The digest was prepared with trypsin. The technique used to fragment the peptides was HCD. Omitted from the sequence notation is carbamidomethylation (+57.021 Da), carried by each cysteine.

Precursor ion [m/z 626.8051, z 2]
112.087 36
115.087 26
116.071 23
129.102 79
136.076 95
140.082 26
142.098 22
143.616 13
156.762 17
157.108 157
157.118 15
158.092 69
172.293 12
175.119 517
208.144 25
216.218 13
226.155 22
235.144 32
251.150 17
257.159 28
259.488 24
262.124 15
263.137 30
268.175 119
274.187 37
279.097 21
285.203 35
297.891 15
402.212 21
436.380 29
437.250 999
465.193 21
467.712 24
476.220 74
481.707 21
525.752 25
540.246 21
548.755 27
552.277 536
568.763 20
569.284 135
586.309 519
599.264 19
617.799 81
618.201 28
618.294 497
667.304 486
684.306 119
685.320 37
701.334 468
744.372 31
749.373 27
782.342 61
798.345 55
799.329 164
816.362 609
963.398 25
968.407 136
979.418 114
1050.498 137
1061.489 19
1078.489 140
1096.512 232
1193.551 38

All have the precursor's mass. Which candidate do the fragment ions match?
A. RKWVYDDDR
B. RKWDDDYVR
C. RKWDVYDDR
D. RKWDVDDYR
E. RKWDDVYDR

The peptide is RKWDDDYVR (B).

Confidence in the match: 0.99
Fragment matches: 175.119 (y1), 274.187 (y2), 437.250 (y3), 552.277 (y4), 667.304 (y5), 968.407 (y7), 1096.512 (y8), 548.755 (y8^2+), 285.203 (b2), 586.309 (b4), 701.334 (b5), 816.362 (b6), 979.418 (b7), 1078.489 (b8), 157.108 (y1-18), 158.092 (y1-17), 257.159 (y2-17), 540.246 (y8-17^2+), 268.175 (b2-17), 569.284 (b4-17), 684.306 (b5-17), 798.345 (b6-18), 799.329 (b6-17), 481.707 (b7-17^2+), 1050.498 (a8), 617.799 (p-18^2+), 618.294 (p-17^2+), 235.144 (int YV-28), 263.137 (int YV), 279.097 (int DY), 112.087 (imm R-17), 136.076 (imm Y)